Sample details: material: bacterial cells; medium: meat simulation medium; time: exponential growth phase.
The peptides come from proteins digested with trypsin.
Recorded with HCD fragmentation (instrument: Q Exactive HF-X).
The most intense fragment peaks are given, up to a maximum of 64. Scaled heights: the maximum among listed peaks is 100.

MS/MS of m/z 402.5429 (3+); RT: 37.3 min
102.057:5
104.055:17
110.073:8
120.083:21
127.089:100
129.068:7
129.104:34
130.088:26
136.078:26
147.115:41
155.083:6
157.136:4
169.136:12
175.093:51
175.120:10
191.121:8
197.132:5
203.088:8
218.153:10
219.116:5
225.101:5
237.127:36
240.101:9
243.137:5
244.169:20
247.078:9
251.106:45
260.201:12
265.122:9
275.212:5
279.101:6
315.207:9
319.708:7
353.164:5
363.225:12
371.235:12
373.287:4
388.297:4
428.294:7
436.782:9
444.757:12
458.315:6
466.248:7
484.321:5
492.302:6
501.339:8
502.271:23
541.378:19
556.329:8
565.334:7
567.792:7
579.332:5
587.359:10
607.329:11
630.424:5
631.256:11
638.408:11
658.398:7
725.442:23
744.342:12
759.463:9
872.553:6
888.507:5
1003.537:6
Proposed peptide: AMDYSHQLLK
Probability correct: 0.99
Modifications: none; Molecular formula: C53H84N14O16S; Precursor error: +13.1 ppm; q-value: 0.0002; Measured neutral mass: 1204.607 Da; Order taken from the database: H6-Q7
Ion assignments:
a2	175.093
y1	147.115
y1-H2O	129.104
y1-NH3	130.088
immonium Y	136.078
y6	725.442
y8(2+)	502.271
immonium M	104.055
y7(2+)	444.757
y6(2+)	363.225
y2	260.201
y5	638.408
immonium H	110.073
b2	203.088
y5(2+)	319.708
SHQL internal	466.248
y9(2+)	567.792
HQLL internal	492.302
y8	1003.537
y7	888.507
SHQ internal	353.164
y4-NH3	484.321
y3	373.287